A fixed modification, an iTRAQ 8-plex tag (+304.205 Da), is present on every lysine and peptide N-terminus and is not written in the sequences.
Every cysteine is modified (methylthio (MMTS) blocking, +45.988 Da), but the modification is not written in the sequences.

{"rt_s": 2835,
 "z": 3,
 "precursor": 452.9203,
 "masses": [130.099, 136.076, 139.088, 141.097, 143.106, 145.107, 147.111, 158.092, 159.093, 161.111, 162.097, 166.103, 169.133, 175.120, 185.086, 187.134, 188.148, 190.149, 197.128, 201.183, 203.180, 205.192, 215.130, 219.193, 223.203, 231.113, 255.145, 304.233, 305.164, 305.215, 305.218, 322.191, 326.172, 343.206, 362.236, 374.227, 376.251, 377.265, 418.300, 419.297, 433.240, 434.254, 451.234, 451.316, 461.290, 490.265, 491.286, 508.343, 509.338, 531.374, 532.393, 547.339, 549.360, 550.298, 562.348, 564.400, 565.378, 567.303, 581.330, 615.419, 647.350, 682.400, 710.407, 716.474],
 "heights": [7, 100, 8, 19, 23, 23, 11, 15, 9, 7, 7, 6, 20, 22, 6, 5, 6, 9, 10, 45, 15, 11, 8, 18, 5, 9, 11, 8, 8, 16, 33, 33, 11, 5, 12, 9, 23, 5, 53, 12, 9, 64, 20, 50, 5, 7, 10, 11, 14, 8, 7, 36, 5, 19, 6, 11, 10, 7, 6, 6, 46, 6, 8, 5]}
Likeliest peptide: ELYPVEFR (99%)
Modifications: only the fixed ones | Elemental formula: C57[13C]7H97N14[15N]O17 | Monoisotopic mass: 1355.7392 Da | Share of listed intensity explained: 39% | Neutral mass: 1355.739 Da | Order taken from the database: none
Fragment ions: 136.08: imm(Y) | 158.09: y1-NH3 | 175.12: y1 | 305.16: y2-NH3 | 305.22: intact tag | 322.19: y2 | 326.17: int. PVE | 434.25: b1 | 451.23: y3 | 547.34: b2 | 550.30: y4 | 647.35: y5 | 682.40: a3 | 710.41: b3

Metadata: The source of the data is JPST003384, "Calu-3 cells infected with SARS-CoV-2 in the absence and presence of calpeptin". In terms of species, the sample is from Homo sapiens. Sample details: strain: Calu-3; material: cells. The sample was digested using trypsin. Source instrument: TripleTOF 5600.